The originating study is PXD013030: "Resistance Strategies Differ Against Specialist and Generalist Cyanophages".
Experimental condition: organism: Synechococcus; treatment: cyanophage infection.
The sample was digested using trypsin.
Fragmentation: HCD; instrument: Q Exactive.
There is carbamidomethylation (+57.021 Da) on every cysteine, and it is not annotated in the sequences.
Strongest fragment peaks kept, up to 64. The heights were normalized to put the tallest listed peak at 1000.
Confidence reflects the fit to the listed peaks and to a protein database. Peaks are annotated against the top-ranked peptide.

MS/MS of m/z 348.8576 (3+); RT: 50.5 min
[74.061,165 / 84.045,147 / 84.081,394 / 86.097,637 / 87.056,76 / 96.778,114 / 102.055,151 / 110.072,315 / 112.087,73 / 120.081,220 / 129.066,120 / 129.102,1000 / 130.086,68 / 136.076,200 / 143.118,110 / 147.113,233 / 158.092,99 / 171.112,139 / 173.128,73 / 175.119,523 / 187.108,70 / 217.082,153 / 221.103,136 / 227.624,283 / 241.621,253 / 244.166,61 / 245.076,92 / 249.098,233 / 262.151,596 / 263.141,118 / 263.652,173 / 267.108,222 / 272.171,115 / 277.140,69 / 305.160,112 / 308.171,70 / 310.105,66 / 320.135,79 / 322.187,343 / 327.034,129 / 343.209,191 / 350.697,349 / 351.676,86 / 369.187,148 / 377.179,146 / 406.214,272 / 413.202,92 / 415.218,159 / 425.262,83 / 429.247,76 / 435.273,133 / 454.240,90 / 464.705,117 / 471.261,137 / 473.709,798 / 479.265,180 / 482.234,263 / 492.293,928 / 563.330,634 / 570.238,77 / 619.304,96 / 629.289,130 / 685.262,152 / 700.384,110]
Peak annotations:
- y4, 492.293
- immonium L/I, 86.097
- y5, 563.330
- y1, 175.119
- immonium K-NH3, 84.081
- y6(2+), 350.697
- y2, 322.187
- immonium H, 110.072
- y7-H2O(2+), 406.214
- b4, 482.234
- b4(2+), 241.621
- internal-EH-H2O, 249.098
- internal-EH, 267.108
- immonium F, 120.081
- y8(2+), 479.265
- y7(2+), 415.218
- immonium E, 102.055
- immonium E-H2O, 84.045
- internal-GL, 171.112
- y3, 435.273
- internal-AG, 129.066
- y2-NH3, 305.160
- y6, 700.384
- internal-GL-CO, 143.118
- y1-NH3, 158.092
- a4, 454.240
- immonium R-NH3, 112.087
- b5(2+), 277.140
Peptide matches: {"SKEHAGLFR": "99%"}
Precursor error: -0.2 ppm
Matched intensity: 53%
Bond coverage: 8 of 8
Peptide ends: one end was not made by the enzyme
Order not shown by the fragments: none